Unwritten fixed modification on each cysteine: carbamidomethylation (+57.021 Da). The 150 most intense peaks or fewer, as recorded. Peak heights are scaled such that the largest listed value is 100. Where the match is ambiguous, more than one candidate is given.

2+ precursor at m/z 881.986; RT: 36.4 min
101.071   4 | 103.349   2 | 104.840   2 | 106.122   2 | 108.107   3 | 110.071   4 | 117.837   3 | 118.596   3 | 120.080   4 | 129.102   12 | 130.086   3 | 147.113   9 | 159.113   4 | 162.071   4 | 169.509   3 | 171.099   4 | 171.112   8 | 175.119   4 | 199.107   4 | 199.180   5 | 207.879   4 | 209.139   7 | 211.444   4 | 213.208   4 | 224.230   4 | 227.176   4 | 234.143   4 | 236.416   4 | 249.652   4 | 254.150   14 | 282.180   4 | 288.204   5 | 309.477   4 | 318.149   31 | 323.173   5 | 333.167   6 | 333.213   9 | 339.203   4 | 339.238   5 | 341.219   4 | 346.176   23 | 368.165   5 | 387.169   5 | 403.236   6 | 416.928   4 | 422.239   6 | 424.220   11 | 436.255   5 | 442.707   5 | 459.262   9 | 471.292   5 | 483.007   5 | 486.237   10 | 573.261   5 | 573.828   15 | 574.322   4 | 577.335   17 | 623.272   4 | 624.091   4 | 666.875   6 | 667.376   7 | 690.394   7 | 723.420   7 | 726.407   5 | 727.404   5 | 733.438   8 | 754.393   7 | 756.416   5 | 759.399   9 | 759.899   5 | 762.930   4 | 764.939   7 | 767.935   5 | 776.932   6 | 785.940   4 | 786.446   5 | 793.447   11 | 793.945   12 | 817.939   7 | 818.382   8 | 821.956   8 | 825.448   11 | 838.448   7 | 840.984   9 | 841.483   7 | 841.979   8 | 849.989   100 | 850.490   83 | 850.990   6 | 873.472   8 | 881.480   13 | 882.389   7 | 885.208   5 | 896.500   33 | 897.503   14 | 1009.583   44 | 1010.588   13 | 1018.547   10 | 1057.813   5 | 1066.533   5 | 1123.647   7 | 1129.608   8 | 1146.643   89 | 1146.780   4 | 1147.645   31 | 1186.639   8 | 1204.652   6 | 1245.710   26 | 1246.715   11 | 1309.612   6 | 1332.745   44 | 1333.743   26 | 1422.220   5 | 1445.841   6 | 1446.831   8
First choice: IGM(+15.99)ISVHLYRPFSVK
Estimated confidence: 99%
Other possibilities: n/a
Molecular formula: C82H131N21O20S
Theoretical neutral mass: 1761.9600 Da
Explained intensity: 65%
Backbone bonds with an ion: 13 of 14
Observed mass: 1761.957 Da
Residues whose order the peaks leave open: P11-F12
Interpreted peaks: p-CH4SO^2 = 849.989; y9 = 1146.643; p-CH4SO^2 isotope = 850.490; y8 = 1009.583; y11 = 1332.745; y7 = 896.500; y9 isotope = 1147.645; b3 = 318.149; y11 isotope = 1333.743; y10 = 1245.710; y5 = 577.335; y9^2 = 573.828; y7 isotope = 897.503; b3-CH4SO = 254.150; y8 isotope = 1010.588; y1-H2O = 129.102; y14-CH4SO^2 isotope = 793.945; y10 isotope = 1246.715; y14-CH4SO^2 = 793.447; y14^2 = 825.448; b13^2 = 759.399; y3 = 333.213; y1 = 147.113; p-NH3^2 = 873.472; y6 = 733.438; b2 = 171.112; y9-NH3 = 1129.608; b10 = 1186.639; b7 = 754.393; y12^2 = 723.420; b7-CH4SO = 690.394; y11^2 isotope = 667.376; y12 = 1445.841; p-CH4SO^2 2nd isotope = 850.990; y11^2 = 666.875; b13^2 isotope = 759.899; H immonium = 110.071; F immonium = 120.080; y1-NH3 = 130.086

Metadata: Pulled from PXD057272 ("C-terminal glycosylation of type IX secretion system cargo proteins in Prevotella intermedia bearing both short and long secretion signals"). Sample: Prevotella intermedia ATCC 25611 = DSM 20706. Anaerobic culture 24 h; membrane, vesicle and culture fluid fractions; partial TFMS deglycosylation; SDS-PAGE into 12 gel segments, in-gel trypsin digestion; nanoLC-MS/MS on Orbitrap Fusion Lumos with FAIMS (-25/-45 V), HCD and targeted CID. The digestion used trypsin. Mass spectrometer: Orbitrap Fusion Lumos.